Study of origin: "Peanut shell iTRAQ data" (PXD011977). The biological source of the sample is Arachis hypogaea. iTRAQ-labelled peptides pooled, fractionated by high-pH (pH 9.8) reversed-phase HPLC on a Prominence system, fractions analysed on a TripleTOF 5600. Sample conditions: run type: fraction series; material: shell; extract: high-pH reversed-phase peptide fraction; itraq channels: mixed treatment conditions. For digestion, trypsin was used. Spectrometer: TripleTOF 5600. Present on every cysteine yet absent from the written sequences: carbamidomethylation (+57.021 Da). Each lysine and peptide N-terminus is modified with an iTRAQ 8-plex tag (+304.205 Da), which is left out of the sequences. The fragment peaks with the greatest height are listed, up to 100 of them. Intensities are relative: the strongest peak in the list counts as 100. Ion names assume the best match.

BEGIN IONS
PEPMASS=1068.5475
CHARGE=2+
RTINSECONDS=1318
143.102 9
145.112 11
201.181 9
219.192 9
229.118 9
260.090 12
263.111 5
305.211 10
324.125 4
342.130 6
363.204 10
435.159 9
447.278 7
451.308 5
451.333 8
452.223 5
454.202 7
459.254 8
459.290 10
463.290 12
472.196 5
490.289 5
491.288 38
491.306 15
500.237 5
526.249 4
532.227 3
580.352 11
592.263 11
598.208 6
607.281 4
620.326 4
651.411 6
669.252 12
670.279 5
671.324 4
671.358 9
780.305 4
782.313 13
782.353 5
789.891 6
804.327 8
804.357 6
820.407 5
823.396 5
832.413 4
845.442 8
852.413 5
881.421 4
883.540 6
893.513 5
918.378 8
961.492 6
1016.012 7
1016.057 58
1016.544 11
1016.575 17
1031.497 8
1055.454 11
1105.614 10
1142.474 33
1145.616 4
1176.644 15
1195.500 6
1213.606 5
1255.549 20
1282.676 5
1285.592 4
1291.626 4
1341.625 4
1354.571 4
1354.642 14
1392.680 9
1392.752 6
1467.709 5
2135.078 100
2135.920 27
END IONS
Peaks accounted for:
491.288,b1
1176.644,y8
1354.642,b9-H2O
463.290,a1
580.352,y2
1105.614,y7
305.211,intact tag
1031.497,b6
845.442,b4
651.411,y3
893.513,y5
451.308,y1
823.396,y12++
1467.709,b10-H2O
Possible identities:
1. WPQEDAPDEIAEK (almost certain, 99%)
Modifications: only the fixed ones; Chemical formula: C81[13C]14H146N22[15N]2O31; Calculated mass: 2135.0996 Da; Precursor mass error: -9.0 ppm; Share of listed intensity explained: 19%; Residues the ladder does not order: P2-E4, P7-D8, E9-I10